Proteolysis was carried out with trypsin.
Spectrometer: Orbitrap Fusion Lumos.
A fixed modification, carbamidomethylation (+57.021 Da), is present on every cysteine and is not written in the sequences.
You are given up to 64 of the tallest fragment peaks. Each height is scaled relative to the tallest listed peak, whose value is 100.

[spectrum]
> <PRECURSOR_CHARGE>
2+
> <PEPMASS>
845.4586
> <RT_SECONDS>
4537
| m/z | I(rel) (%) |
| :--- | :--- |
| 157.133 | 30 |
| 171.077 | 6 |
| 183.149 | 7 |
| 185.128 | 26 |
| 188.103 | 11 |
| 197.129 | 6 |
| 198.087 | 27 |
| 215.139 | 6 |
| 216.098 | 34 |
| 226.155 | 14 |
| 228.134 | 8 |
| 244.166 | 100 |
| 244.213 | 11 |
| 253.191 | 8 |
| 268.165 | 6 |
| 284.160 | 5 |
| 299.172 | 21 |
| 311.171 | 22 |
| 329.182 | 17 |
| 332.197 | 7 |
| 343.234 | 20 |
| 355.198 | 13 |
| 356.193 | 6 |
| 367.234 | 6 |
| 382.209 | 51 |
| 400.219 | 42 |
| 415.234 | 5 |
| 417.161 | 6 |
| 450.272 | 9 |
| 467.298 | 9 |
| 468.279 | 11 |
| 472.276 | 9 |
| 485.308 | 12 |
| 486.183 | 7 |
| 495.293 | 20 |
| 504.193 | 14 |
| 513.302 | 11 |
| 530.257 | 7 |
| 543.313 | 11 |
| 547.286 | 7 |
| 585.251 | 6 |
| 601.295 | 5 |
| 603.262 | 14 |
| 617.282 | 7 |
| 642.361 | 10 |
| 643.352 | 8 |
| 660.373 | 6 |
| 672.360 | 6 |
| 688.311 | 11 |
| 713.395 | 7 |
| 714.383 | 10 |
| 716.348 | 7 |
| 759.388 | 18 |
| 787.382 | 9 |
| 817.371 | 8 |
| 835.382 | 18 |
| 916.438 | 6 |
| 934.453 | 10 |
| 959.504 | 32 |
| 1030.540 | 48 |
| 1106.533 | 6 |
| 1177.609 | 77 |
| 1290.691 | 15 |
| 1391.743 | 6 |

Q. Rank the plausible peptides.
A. ALNTLFALSSEAEVPK (prob. 99%)

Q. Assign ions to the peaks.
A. 157.133 = a2+ | 185.128 = b2+ | 188.103 = int. NT-CO | 197.129 = int. VP | 198.087 = int. NT-H2O | 215.139 = int. TL | 216.098 = int. NT | 226.155 = y2-H2O+ | 228.134 = int. LN | 244.166 = y2+ | 299.172 = b3+ | 311.171 = int. LNT-H2O | 329.182 = int. LNT | 332.197 = int. LFA | 343.234 = y3+ | 382.209 = b4-H2O+ | 400.219 = b4+ | 417.161 = int. SEAE | 472.276 = y4+ | 485.308 = a5+ | 495.293 = b5-H2O+ | 513.302 = b5+ | 543.313 = y5+ | 642.361 = b6-H2O+ | 660.373 = b6+ | 672.360 = y6+ | 713.395 = b7-H2O+ | 714.383 = b7-NH3+ | 759.388 = y7+ | 959.504 = y9+ | 1030.540 = y10+ | 1177.609 = y11+ | 1290.691 = y12+ | 1391.743 = y13+

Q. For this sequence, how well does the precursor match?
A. The calculated m/z equals 845.4565; accordingly, the error equals +2.5 ppm.

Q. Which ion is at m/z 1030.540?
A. The identity of the m/z 1030.540 peak is y10+: the last 10 residues (ALSSEAEVPK), charge 1+.

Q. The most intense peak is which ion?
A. m/z 244.166 is identified as y2+, representing the last 2 residues (PK), charge 1+.

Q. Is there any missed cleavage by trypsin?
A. There are none.